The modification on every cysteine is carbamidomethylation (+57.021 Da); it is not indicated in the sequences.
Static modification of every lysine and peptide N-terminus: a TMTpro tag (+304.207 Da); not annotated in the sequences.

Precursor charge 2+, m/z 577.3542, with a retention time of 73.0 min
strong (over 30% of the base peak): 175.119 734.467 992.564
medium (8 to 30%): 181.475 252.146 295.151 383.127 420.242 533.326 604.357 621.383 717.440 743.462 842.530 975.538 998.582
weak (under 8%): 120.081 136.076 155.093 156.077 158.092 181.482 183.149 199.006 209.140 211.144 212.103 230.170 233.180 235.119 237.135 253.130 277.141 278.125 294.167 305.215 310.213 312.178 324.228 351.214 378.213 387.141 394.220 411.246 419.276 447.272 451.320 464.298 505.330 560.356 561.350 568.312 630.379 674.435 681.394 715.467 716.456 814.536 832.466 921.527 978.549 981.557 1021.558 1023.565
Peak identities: 175.119 is y1, 312.178 is y2, 411.246 is y3, 621.383 is y5, 734.467 is y6, 420.242 is b1, 533.326 is b2, 630.379 is b3, 743.462 is b4, 842.530 is b5, 158.092 is y1-17, 294.167 is y2-18, 295.151 is y2-17, 394.220 is y3-17, 604.357 is y5-17, 717.440 is y6-17, 505.330 is a2, 715.467 is a4, 814.536 is a5, 183.149 is internal-IP-28, 209.140 is internal-VH-28, 211.144 is internal-IP, 237.135 is internal-VH, 310.213 is internal-PIV, 324.228 is internal-IPI, 447.272 is internal-PIVH, 305.215 is intact tag
Top hit: DIPIVHR (confidence 0.99)
Matched intensity: 60% | Precursor neutral mass: 1152.694 Da | Order taken from the database: none

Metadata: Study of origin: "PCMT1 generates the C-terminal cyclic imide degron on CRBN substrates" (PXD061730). Species in the dataset: Homo sapiens and Mus musculus. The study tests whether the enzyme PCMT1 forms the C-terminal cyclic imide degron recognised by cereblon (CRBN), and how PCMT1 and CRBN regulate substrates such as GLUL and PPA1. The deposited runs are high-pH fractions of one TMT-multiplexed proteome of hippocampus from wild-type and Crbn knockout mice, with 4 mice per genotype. Sample details: run type: fraction series; material: hippocampus; tmt channels: wild type and Crbn knockout mice (4 each); fraction: 7. Protease for the digest: trypsin. Instrument used: Orbitrap Eclipse. Fragmentation used: HCD.